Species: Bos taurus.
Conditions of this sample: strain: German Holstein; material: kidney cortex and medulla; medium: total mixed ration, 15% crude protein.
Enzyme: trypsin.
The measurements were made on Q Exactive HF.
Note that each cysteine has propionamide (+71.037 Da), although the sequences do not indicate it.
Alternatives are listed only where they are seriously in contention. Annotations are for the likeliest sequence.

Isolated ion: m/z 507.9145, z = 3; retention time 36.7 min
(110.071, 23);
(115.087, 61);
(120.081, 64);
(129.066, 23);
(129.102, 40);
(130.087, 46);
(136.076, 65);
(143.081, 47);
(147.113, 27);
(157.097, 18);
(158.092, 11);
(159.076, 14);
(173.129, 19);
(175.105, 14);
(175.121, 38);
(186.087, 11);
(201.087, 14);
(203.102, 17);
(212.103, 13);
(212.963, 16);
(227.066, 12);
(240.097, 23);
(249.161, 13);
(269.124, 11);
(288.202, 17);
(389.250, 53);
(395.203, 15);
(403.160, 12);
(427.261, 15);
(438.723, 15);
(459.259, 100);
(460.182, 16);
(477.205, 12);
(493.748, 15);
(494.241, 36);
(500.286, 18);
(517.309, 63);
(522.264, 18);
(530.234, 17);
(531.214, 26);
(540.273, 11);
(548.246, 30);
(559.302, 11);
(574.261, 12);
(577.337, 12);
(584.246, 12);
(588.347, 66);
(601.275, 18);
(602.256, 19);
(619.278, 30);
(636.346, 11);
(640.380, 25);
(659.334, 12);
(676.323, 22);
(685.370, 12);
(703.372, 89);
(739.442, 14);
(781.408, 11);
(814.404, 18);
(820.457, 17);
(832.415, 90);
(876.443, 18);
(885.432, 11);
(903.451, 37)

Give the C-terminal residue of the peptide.
Arginine (R).

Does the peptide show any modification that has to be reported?
No.

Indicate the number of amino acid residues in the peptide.
Peptide length = 15 residues.

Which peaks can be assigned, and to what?
175.12 y1 +R | 288.20 y2 +L | 389.25 y3 +T | 517.31 y4 +Q | 588.35 y5 +A | 703.37 y6 +D | 832.42 y7 +E | 903.45 y8 +A | 143.08 b2 +AA | 548.25 b6 | 619.28 b7 +A | 158.09 y1-NH3 | 500.29 y4-NH3 | 814.40 y7-H2O | 212.10 b3-H2O | 269.12 b4-H2O | 530.23 b6-H2O | 531.21 b6-NH3 | 601.28 b7-H2O | 602.26 b7-NH3 | 115.09 a2 | 159.08 AS internal | 186.09 NA internal | 201.09 AE internal | 120.08 Imm-F

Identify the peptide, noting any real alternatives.
AASGFNAAEDAQTLR
P(correct): 0.99

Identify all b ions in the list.
b2, b6 and b7.

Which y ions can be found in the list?
y1, y2, y3, y4, y5, y6, y7 and y8.

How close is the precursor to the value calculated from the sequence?
Since the calculated m/z is 507.9146, the error works out to -0.2 ppm.

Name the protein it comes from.
Annexin A4 (ANXA4, P13214), residues 10 to 24.